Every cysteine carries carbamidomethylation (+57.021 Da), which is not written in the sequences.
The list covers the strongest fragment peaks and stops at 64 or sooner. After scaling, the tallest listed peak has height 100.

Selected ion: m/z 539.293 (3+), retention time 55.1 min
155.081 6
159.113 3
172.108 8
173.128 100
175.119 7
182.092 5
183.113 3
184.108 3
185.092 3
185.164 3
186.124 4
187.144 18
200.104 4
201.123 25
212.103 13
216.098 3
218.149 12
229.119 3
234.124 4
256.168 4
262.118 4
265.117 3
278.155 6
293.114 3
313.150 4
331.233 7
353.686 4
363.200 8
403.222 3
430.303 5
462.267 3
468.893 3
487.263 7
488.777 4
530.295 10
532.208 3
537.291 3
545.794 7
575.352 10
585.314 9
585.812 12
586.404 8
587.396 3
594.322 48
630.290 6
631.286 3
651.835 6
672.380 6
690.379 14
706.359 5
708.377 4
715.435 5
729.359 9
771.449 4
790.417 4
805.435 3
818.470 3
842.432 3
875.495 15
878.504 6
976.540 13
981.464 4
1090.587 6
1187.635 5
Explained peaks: 173.128 is a2 | 175.119 is y1 | 183.113 is b2-H2O | 184.108 is internal PN-CO | 186.124 is internal GK | 201.123 is b2 | 212.103 is internal PN | 216.098 is internal NT | 229.119 is internal ID | 313.150 is internal PNT | 363.200 is y3 | 462.267 is y4 | 488.777 is y9++ | 545.794 is y10++ | 575.352 is y5 | 585.314 is y11-H2O++ | 585.812 is y11-NH3++ | 594.322 is y11++ | 651.835 is y12++ | 690.379 is y6 | 708.377 is y13++ | 818.470 is y7 | 875.495 is y8 | 976.540 is y9 | 1090.587 is y10 | 1187.635 is y11
Likeliest peptide: TVIDPNTGKDLVSTR - secure, 99%
Mods: none
Calculated mass: 1614.8577 Da
Explained intensity: 63%
Bonds covered: 12 of 14
From protein: Iron-sulfur cluster carrier protein (mrp, Q1LJN6)
Organism: Cupriavidus metallidurans
Precursor neutral mass: 1614.857 Da
Residues the ladder does not order: T1-V2, S13-T14

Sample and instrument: Sample source (organism): Cupriavidus metallidurans CH34. Ultrasonication, ultracentrifugation into soluble and membrane fractions, SP3 digestion with trypsin/Lys-C, C18 cleanup; 180 min nanoLC gradient, Orbitrap Exploris 480 with FAIMS, label-free. Conditions of this sample: medium: Tris-buffered mineral salt medium with sodium gluconate. Enzyme: trypsin. Note that the data were acquired on Orbitrap Exploris 480 with HCD fragmentation.